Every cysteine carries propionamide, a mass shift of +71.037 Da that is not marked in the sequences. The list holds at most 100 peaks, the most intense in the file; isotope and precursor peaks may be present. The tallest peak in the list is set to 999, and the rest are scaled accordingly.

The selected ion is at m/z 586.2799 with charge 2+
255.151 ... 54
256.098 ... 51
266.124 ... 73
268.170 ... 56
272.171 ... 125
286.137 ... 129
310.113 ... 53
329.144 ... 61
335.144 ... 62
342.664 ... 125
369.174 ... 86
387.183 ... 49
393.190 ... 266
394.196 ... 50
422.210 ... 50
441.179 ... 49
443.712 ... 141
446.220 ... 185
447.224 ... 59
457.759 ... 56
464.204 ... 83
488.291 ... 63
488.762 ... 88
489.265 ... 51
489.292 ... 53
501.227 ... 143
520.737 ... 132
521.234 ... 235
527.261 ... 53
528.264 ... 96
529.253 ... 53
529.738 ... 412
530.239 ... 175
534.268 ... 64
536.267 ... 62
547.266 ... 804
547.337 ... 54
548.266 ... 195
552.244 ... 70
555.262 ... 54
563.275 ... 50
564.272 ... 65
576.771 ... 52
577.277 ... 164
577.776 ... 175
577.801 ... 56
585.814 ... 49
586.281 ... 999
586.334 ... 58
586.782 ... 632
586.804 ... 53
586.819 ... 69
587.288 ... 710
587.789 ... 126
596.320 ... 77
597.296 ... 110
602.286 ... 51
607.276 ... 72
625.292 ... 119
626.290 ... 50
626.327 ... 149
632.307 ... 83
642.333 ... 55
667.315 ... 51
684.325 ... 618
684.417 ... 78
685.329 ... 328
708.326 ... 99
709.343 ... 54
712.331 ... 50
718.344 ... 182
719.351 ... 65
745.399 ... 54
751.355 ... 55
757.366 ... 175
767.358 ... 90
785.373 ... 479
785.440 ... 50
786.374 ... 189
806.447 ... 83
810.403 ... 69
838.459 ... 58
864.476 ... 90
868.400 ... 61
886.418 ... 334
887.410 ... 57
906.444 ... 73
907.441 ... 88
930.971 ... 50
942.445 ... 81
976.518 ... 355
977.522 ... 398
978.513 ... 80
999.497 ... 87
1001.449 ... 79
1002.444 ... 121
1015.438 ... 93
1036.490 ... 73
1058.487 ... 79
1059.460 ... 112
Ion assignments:
586.281: precursor^2+
547.266: y4
587.288: precursor^2+ iso2
586.782: precursor^2+ iso1
684.325: y5
785.373: y6
529.738: y9^2+
886.418: y7
685.329: y5 iso1
393.190: y6^2+
548.266: y4 iso1
786.374: y6 iso1
446.220: y3
577.776: precursor-NH3^2+
530.239: y9^2+ iso1
577.277: precursor-H2O^2+
501.227: y8^2+
443.712: y7^2+
520.737: y9-H2O^2+
286.137: b3
587.789: precursor^2+ iso3
272.171: y2
342.664: y5^2+
625.292: b6
597.296: a6
708.326: b7-H2O
767.358: y6-H2O
369.174: b4-H2O
1001.449: y8
607.276: b6-H2O
868.400: y7-H2O
447.224: y3 iso1
529.253: y4-H2O
626.290: b6 iso1
387.183: b4
Proposed peptide: LGDTTHTCPR - secure, 99%
Modifications: only the fixed ones
Formula: C47H78N16O17S
Error: +0.1 ppm
Bonds covered: 8 of 9
Taxon: Homo sapiens
Neutral mass: 1170.545 Da
Residues whose order the peaks leave open: P9-R10

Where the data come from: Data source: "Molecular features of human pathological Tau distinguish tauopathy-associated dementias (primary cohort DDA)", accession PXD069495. The sample under study is from Homo sapiens. Sample conditions: material: cerebral cortex; clinical group: Alzheimer disease; extract: sarkosyl-insoluble fraction. The enzyme used for digestion was trypsin. Spectrometer: timsTOF Pro.